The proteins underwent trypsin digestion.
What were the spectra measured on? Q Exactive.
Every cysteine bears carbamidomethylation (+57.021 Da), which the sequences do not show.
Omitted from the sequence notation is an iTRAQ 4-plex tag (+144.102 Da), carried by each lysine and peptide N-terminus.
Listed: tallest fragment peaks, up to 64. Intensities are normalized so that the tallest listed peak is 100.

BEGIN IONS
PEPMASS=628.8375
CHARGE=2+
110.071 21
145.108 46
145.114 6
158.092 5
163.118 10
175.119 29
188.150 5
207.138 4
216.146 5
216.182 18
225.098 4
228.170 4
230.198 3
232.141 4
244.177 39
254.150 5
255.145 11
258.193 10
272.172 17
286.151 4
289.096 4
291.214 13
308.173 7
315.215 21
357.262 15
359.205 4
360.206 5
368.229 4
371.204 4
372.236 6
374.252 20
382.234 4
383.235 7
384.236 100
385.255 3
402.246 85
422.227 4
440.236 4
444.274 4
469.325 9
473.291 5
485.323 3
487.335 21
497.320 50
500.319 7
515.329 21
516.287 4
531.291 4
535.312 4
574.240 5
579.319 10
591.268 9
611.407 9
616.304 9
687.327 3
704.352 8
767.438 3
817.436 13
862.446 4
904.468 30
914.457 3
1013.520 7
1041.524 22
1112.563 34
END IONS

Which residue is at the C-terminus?
R, that is, arginine.

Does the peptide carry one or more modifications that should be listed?
No, none to report.

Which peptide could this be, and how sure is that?
  AHSLLCQQR 0.99

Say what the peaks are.
110.07 = immonium H, 145.11 = cleaved tag, 158.09 = y1-17, 175.12 = y1, 188.15 = a1, 216.15 = b1, 286.15 = y2-17, 422.23 = b3-18, 440.24 = b3, 535.31 = b4-18, 574.24 = y4-17, 591.27 = y4, 687.33 = y5-17, 704.35 = y5, 817.44 = y6, 904.47 = y7, 1041.52 = y8

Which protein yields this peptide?
7-methylguanosine phosphate-specific 5'-nucleotidase (Nt5c3b, Q3UFY7), residues 109 to 117.

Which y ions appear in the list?
y1, y4, y5, y6, y7 and y8.